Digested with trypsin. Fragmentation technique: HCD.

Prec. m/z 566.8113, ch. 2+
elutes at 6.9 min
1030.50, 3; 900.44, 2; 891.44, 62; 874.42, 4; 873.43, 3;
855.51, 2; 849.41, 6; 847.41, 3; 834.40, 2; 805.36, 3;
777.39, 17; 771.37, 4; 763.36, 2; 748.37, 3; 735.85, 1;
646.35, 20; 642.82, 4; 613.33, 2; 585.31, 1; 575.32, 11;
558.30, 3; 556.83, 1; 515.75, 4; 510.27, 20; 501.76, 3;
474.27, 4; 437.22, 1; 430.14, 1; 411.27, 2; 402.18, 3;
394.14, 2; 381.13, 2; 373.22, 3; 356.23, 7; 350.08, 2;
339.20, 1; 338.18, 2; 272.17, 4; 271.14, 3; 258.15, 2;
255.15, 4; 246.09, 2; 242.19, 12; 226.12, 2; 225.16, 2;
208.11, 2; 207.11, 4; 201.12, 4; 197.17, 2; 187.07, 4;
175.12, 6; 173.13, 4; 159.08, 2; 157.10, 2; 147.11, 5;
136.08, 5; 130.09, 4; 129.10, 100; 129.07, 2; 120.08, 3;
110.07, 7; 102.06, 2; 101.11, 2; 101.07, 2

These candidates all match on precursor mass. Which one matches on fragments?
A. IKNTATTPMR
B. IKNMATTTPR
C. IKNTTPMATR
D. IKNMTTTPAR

Choose B, IKNMATTTPR. Matched b and y ions: 6 for A, 12 for B, 6 for C and 7 for D.

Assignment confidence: high
Marked peaks: 891.44 = y8; 646.35 = y6; 510.27 = y9++; 777.39 = y7; 242.19 = b2; 575.32 = y5; 356.23 = b3; 175.12 = y1; 255.15 = y2-NH3; 272.17 = y2; 474.27 = y4; 501.76 = y9-NH3++; 873.43 = y8-H2O; 558.30 = b5; 271.14 = b5-NH3++; 373.22 = y3; 246.09 = internal NM; 225.16 = b2-NH3; 101.11 = immonium K; 339.20 = b3-NH3